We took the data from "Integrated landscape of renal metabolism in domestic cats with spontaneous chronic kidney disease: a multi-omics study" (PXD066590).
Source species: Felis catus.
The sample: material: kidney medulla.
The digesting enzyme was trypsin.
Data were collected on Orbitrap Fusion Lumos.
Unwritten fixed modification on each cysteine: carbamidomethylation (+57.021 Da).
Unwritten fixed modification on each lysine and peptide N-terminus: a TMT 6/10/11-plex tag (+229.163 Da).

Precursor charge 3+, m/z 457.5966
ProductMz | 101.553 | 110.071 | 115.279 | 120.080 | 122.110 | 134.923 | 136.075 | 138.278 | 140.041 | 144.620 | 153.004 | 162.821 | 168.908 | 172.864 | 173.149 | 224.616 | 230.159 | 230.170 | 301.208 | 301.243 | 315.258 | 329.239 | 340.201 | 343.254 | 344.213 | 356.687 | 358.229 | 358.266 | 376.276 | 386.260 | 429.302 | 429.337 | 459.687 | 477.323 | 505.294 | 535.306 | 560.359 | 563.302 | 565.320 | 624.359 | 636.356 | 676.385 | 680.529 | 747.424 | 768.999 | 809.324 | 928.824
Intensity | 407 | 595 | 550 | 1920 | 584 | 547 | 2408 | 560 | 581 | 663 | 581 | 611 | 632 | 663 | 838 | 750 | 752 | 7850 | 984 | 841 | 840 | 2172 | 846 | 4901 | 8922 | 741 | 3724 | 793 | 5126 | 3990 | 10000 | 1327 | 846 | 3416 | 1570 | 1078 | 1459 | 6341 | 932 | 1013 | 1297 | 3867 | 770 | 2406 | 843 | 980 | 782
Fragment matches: 376.276 -> y1 +K, 477.323 -> y2 +T, 624.359 -> y3 +M[+15.9949], 563.302 -> b3 +FGE, 676.385 -> b4 +L, 747.424 -> b5 +A, 358.266 -> y1-18, 230.159 -> y2-18^2, 560.359 -> y3-64, 535.306 -> a3, 120.080 -> F immonium, 230.170 -> whole tag
Likeliest peptide: FGELAM[+15.9949]TK (0.99)
Modifications: oxidation on M6; Formula: C56[13C]8H105N11[15N]2O17S; Calculated mass: 1369.7681 Da; Mass error: -0.1 ppm; Share of listed intensity explained: 38%; Cleavages seen: 5 of 7; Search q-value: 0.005; Protein: enoyl-CoA hydratase (HADHA, A0ABI7XMS2); Species: Felis catus; Order not fixed by the main ion series: F1-E3